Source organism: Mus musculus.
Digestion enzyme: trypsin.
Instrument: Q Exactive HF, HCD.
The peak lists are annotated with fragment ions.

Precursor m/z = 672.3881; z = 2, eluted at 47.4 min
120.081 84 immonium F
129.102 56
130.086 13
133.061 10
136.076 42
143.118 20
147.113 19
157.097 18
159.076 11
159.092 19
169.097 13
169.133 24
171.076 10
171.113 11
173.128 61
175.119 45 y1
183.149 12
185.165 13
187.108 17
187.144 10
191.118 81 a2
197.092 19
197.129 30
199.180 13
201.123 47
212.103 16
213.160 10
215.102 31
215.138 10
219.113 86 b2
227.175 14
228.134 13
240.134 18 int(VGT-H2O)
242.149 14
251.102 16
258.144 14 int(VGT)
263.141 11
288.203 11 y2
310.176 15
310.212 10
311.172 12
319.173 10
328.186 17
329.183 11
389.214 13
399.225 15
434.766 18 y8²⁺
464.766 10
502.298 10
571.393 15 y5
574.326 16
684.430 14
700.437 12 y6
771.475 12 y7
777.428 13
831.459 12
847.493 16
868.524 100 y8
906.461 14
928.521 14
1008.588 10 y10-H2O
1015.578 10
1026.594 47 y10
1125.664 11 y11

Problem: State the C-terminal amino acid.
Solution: R (arginine).

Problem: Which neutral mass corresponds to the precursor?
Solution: 1342.762 Da, i.e. (m/z − 1.00728) × 2.

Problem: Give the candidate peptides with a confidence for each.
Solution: AFVGTPAEVALIR [0.99]

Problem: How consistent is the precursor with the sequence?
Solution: Theoretical m/z 672.3877; mass error +0.6 ppm.